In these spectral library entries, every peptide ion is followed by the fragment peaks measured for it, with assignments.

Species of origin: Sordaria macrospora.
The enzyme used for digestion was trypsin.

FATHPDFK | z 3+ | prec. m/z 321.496
70.0656 8 Imm-P
72.0812 3
84.0812 10 Imm-K-NH3
100.0757 2
103.0546 2
110.0714 19 Imm-H
120.0811 100 Imm-F
129.1023 16 y1-H2O+
130.0862 4 y1-NH3+
138.0659 1
145.0971 3 internal-AT-CO
147.1128 8 y1+
166.0611 1
167.0924 2
173.0920 1 internal-AT
191.1176 6 a2+
195.0880 3
211.1189 2 internal-TH-CO
213.0863 5 internal-PD
219.1137 2 b2+
222.0877 2
239.1136 8 internal-TH
248.1134 2
253.6349 1 y4++
266.1248 3
274.1292 3
276.1692 3 y2-H2O+
292.1404 4 internal-ATH-H2O
294.1808 26 y2+
310.1502 7 internal-ATH
332.1322 4
350.1459 5 internal-HPD
360.1545 2 internal-PDF
378.1660 2
408.2066 1 y7++
451.1934 2 internal-THPD
506.2609 18 y4+
522.2287 6
625.3080 2 y5-H2O+
817.4072 3
ID confidence: confident, 99%

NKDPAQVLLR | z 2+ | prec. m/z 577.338
86.0969 3 Imm-L/I
87.0558 1 a1+
129.1021 17
133.0612 2
139.0865 1
167.1546 4
175.1189 4 y1+
184.1079 4
198.1236 3
208.1081 1
209.0921 14
225.1342 2 b2-H2O+
226.1181 14 b2-NH3+
243.1448 10 b2+
254.1128 4
272.1237 3
284.1234 2 internal-DPA
294.1819 2
297.1562 1 internal-PAQ
323.1345 5
324.1205 2
340.1612 4 b3-H2O+
341.1448 7 b3-NH3+
358.1730 18 b3+
396.2245 1 internal-PAQV
401.2882 2 y3+
431.1946 2
500.3561 3 y4+
520.3158 1 y9++
525.3094 6
568.8254 2 p-NH3++
628.4126 3 y5+
699.4508 3 y6+
779.4815 3 y7-NH3+
796.5034 100 y7+
911.5305 28 y8+
ID confidence: confident, 99%

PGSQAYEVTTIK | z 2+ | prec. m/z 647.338
101.0700 9 Imm-Q
110.0702 36
120.0799 33
127.0855 24 a2+
129.1023 98 y1-H2O+
130.0865 44 y1-NH3+
136.0746 28 Imm-Y
143.1172 12
147.1125 98 y1+
155.0813 67 b2+
157.1322 10
165.0670 9
171.1118 9
171.1482 13
175.1170 29
185.0915 10
185.1270 23
185.1632 27
187.1426 9
201.1213 9 internal-VT
216.0966 12 internal-SQ
234.1422 14
242.1125 44 b3+
254.1472 23
259.1384 13
260.1936 33 y2+
276.0989 9
299.1344 10
352.1594 17 b4-H2O+
361.2380 26 y3+
370.1684 27 b4+
375.1625 15
403.2264 11
441.2023 28 b5+
462.2846 43 y4+
508.7352 11
561.3512 32 y5+
576.2695 9 a6+
583.3250 13
604.2611 14 b6+
605.3528 25
614.3188 14
629.2892 17
638.3195 9 p-H2O++
690.3870 43 y6+
700.3270 9
733.2982 44 b7+
775.4084 11
832.3723 26 b8+
845.3243 9
853.4592 100 y7+
862.3560 36
915.3976 15 b9-H2O+
918.4667 24
924.5018 84 y8+
946.3939 12
961.4278 11
1016.4724 16 b10-H2O+
1035.5200 12 y9-NH3+
1052.5616 14 y9+
1081.4485 15
1139.5745 20 y10+
1196.6281 63 y11+
1306.8169 12
ID confidence: confident, 99%